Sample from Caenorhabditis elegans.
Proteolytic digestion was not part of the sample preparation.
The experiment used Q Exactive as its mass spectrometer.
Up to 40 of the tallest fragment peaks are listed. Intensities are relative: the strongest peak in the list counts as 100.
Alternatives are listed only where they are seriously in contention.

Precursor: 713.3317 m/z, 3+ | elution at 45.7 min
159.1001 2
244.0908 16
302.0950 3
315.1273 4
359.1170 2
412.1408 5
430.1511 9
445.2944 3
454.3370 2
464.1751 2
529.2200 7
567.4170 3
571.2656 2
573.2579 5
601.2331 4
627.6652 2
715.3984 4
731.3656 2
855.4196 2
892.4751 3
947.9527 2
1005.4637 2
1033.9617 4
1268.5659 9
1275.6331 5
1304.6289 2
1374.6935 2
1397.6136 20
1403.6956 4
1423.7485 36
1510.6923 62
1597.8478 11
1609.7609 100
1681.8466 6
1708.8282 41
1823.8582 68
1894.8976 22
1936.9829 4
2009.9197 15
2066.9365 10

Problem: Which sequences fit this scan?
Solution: AGDADVVIEARSGPQAHEGAGM [90%]

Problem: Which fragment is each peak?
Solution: y16 1609.7609 | y18 1823.8582 | y15 1510.6923 | y17 1708.8282 | y19 1894.8976 | y14 1397.6136 | b3 244.0908 | y20 2009.9197 | y21 2066.9365 | y13 1268.5659 | b5 430.1511 | b6 529.2200 | b5-H2O 412.1408 | y21(2+) 1033.9617 | b4 315.1273 | y6 601.2331 | int(DAD) 302.0950 | y19(2+) 947.9527 | y5 464.1751 | y20(2+) 1005.4637 | int(GDAD) 359.1170

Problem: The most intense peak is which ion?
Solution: m/z 1609.7609 is assigned as y16, that is, the last 16 residues (VIEARSGPQAHEGAGM), charge 1+.

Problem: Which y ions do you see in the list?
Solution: y5, y6, y13, y14, y15, y16, y17, y18, y19, y20 and y21.

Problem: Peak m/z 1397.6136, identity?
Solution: Ion: y14. m/z: 1397.6136. Corresponds to the last 14 residues (EARSGPQAHEGAGM), charge 1+.

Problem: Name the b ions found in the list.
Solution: b3, b4, b5 and b6.